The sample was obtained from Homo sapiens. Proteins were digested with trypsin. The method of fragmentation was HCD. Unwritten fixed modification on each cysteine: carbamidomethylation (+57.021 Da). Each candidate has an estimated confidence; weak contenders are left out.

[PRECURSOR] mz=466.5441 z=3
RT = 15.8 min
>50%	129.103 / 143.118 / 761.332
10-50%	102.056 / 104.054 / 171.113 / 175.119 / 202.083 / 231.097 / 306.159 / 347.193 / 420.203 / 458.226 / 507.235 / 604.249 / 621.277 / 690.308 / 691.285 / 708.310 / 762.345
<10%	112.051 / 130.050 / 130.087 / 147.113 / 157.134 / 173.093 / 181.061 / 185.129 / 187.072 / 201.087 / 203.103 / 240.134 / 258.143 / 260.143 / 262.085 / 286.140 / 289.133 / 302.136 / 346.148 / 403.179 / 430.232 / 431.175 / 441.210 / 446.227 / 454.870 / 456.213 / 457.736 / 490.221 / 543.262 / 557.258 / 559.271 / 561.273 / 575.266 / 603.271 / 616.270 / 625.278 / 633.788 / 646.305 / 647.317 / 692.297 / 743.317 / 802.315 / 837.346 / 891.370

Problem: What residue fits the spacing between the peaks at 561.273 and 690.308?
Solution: Here the gap is 129.035, a match for glutamate (E) with its residue mass of 129.043.

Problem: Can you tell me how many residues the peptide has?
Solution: Residues: 12.

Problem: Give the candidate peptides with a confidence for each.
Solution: MKTEAESNSNMR [firm]

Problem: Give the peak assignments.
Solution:
imm E	102.056
imm M	104.054
y1	175.119
b2	260.143
y2-NH3	289.133
y5-H2O^2	302.136
y2	306.159
y6-NH3^2	346.148
y3-NH3	403.179
y3	420.203
internal KTEA	430.232
internal TEAE	431.175
y4	507.235
b5-H2O	543.262
b5	561.273
y5-H2O	603.271
y5-NH3	604.249
y5	621.277
y11-NH3^2	625.278
y11^2	633.788
b6	690.308
y6-NH3	691.285
y6	708.310
y7	837.346
y8-NH3	891.370